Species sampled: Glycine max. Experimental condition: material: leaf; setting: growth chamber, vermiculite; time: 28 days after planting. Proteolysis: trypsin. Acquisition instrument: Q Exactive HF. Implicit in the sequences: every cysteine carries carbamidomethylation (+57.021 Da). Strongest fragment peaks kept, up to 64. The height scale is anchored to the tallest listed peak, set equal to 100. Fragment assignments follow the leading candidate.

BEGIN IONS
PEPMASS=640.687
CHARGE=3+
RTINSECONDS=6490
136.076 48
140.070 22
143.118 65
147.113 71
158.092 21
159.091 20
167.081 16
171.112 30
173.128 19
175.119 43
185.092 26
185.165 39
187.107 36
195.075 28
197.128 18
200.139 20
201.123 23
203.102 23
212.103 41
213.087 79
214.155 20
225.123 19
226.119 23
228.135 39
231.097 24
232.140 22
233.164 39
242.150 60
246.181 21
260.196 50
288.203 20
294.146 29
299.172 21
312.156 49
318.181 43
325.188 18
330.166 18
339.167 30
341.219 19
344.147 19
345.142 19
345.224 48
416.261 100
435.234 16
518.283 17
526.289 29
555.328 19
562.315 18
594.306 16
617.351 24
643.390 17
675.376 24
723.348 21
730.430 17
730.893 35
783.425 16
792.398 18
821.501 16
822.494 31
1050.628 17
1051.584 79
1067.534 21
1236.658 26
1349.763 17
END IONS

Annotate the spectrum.
147.11 y1 | 203.10 a2 | 213.09 b2-H2O | 231.10 b2 | 260.20 y2 | 299.17 LNA internal | 312.16 b3-H2O | 330.17 b3 | 341.22 VLQ internal | 435.23 PSHL internal | 518.28 y4 | 526.29 y9²⁺ | 617.35 y5 | 675.38 y12²⁺ | 730.43 y6 | 730.89 y13-NH3²⁺ | 1051.58 y9 | 1236.66 y11

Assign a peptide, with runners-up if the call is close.
ETVLQLNAPSHLVEELK 0.99